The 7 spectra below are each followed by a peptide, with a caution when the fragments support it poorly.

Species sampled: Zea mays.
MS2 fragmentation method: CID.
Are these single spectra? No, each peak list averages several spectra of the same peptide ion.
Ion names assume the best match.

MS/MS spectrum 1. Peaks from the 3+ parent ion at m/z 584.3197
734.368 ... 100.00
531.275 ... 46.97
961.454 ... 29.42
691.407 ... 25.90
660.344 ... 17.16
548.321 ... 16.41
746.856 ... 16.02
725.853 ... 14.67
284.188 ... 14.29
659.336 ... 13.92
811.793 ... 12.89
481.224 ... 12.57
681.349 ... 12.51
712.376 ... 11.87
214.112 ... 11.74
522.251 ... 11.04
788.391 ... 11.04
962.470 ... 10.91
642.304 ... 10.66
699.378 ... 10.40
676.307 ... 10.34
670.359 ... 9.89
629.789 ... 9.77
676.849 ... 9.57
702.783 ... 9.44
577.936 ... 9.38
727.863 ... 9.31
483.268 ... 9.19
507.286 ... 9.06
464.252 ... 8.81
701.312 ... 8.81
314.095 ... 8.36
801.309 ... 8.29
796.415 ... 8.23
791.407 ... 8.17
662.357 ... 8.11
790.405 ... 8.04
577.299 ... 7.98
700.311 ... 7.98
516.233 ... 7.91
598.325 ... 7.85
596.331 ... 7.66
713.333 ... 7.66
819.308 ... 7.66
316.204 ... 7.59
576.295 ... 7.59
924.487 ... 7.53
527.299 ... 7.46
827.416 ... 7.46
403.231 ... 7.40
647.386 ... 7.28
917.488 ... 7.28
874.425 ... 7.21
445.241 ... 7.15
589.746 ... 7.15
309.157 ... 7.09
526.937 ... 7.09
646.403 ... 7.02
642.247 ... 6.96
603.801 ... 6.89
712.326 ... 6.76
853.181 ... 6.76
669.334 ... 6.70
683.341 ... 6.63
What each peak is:
403.231  y3
531.275  y4
659.336  y5
874.425  y7
961.454  y8
481.224  y8++
734.368  y13++
284.188  b3
691.407  b7
642.304  y5-NH3
522.251  y9-NH3++
676.849  y12-H2O++
725.853  y13-NH3++
507.286  internal PPNVV
962.470  y8 iso1
First choice: GLLPPNVVSSQQQIDR, probable
Order not fixed by the main ion series: G1-L3, P4-V7, S10-Q11, I14-R16

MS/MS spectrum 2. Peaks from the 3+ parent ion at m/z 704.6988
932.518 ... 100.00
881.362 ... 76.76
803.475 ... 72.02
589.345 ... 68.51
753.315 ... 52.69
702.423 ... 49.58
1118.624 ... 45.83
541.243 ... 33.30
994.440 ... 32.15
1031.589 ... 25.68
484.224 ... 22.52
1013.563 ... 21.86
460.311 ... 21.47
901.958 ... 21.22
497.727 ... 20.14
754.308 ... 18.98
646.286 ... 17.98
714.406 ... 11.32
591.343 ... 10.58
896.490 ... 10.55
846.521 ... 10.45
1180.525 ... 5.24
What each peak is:
460.311  y4
589.345  y5
702.423  y6
803.475  y7
932.518  y8
1031.589  y9
1118.624  y10
753.315  b8
881.362  b9
994.440  b10
497.727  b10++
541.243  b11++
1180.525  b12
1013.563  y9-H2O
646.286  b13-H2O++
754.308  b8 iso1
First choice: GN(deam)AGSHDLQLSVETLESLIK, probable
Order not fixed by the main ion series: G1-L8, S17-K20

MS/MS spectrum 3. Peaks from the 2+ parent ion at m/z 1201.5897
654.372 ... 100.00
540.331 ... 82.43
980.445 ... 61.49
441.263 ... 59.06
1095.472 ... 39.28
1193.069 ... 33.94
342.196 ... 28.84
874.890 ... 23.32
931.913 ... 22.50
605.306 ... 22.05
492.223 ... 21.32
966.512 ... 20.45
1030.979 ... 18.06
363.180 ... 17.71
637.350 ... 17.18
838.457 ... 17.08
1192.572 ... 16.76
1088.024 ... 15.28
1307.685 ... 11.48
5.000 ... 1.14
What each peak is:
363.180  y3
492.223  y4
605.306  y5
980.445  y8
1095.472  y9
874.890  y16++
931.913  y17++
1030.979  y19++
342.196  b3
441.263  b4
540.331  b5
654.372  b6
838.457  b8
966.512  b10
1307.685  b13
637.350  b6-NH3
1192.572  parent-H2O++
1193.069  parent-NH3++
First choice: EVLVVNPSGANQVDPDYLESEK, confident
Order not fixed by the main ion series: E1-L3, P7-S8, G9-A10, N11-V13, P15-Y17, S20-K22

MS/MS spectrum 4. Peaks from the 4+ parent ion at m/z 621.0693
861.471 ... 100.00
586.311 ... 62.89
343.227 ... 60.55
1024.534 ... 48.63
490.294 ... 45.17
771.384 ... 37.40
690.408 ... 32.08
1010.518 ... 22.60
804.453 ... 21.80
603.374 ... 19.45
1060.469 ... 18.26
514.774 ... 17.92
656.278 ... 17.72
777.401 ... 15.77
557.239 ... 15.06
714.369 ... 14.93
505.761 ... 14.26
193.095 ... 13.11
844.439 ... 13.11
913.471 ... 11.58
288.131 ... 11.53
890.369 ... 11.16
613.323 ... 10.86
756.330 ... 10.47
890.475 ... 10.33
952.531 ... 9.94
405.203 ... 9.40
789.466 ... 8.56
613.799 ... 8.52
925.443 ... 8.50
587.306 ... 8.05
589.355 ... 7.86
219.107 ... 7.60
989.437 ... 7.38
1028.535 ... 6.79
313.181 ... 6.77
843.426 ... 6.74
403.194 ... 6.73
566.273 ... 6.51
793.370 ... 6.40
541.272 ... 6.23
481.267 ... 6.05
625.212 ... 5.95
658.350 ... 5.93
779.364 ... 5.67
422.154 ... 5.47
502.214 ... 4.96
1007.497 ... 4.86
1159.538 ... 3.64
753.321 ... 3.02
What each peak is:
586.311  y6
714.369  y8
771.384  y9
913.471  y11
1010.518  y12
505.761  y12++
541.272  y13++
219.107  b2
405.203  b4
890.369  b10
989.437  b11
1060.469  b12
1159.538  b13
844.439  y21-H2O++
288.131  b3-H2O
313.181  internal VAAA
587.306  y6 iso1
First choice: FASVPC(cam)GGGGVAVVAAAPAAGGAPAAEAK, probable
Order not fixed by the main ion series: F1-A2, S3-V4, P5-G10, V14-A16, G22-A23, P24-K29

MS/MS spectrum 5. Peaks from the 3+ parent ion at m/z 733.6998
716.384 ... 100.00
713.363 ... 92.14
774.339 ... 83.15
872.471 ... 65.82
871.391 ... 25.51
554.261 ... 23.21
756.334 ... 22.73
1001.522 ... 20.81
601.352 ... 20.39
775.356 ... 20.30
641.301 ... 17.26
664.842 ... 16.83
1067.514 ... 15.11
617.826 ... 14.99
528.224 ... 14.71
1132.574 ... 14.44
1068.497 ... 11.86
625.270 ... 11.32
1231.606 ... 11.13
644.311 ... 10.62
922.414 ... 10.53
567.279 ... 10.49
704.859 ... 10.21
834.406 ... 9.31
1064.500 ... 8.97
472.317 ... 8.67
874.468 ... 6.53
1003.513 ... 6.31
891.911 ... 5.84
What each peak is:
472.317  y4
601.352  y5
716.384  y6
872.471  y8
1001.522  y9
1231.606  y11
664.842  y12++
713.363  y13++
774.339  b7
871.391  b8
1067.514  b10
704.859  y13-NH3++
528.224  b5-H2O
641.301  b6-H2O
756.334  b7-H2O
554.261  internal PPVME
775.356  b7 iso1
First choice: EDLSTLDPPVMEGVDELLAR, probable
Order not fixed by the main ion series: E1-D7, G13-V14, L17-R20

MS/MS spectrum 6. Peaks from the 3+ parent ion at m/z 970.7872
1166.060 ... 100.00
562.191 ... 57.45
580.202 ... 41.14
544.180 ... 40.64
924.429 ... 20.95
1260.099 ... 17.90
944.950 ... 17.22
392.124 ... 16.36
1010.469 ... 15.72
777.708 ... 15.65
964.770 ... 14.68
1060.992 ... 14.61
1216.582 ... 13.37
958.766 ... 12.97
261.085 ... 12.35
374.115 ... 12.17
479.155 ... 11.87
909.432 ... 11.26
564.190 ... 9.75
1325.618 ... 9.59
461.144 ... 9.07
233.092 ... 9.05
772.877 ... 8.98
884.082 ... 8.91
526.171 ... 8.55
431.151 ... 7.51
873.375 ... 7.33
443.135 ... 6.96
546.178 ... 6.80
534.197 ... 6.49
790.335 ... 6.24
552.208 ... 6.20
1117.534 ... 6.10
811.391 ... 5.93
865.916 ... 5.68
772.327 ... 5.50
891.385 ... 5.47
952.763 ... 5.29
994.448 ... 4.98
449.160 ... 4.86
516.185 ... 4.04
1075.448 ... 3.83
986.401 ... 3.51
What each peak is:
924.429  y8
772.877  y14++
865.916  y15++
909.432  y16++
944.950  y17++
1010.469  y18++
1060.992  y19++
1117.534  y20++
1166.060  y21++
1216.582  y22++
1260.099  y23++
1325.618  y24++
884.082  y24+++
261.085  b2
392.124  b3
479.155  b4
580.202  b5
790.335  b7
891.385  b8
374.115  b3-H2O
461.144  b4-H2O
562.191  b5-H2O
772.327  b7-H2O
873.375  b8-H2O
1075.448  b10-H2O
233.092  a2
552.208  a5
964.770  parent-H2O+++
First choice: EMMSTPLTMASWGDVIHVPSYESVSR, probable
Order not fixed by the main ion series: E1-M2, G13-V18, P19-R26

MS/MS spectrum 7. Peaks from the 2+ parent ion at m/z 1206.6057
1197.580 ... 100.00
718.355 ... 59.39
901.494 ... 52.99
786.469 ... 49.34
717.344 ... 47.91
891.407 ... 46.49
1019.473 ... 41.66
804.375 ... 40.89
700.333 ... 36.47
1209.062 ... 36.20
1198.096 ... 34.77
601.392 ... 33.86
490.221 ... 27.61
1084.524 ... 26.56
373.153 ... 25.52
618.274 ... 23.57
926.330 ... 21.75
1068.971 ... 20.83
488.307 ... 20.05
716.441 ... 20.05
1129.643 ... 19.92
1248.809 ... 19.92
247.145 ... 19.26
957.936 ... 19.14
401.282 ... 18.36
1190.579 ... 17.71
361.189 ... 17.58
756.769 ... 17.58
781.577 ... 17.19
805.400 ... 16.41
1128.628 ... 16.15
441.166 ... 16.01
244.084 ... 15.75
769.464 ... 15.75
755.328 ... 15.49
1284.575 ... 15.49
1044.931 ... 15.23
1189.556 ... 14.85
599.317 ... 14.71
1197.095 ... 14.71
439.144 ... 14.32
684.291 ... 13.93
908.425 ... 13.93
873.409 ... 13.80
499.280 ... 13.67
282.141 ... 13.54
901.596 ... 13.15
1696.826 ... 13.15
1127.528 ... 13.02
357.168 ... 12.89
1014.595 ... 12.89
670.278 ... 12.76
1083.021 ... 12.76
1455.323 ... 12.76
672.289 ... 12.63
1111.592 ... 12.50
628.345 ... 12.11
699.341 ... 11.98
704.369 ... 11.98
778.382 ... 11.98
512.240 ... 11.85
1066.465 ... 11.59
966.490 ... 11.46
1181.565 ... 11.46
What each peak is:
401.282  y3
488.307  y4
601.392  y5
786.469  y7
901.494  y8
1014.595  y9
1128.628  y10
247.145  b2
361.189  b3
490.221  b4
618.274  b5
717.344  b6
804.375  b7
891.407  b8
1284.575  b11
769.464  y7-NH3
1111.592  y10-NH3
699.341  b6-H2O
700.333  b6-NH3
873.409  b8-H2O
1197.580  parent-H2O++
1198.096  parent-NH3++
244.084  internal NE
357.168  internal EQV
1129.643  y10 iso1
First choice: FVNEQVSSQ(deam)TYNLDANLSLLR, likely or FVNEQVSSQTYN(deam)LDANLSLLR, unlikely
The doubt is over which residue is modified.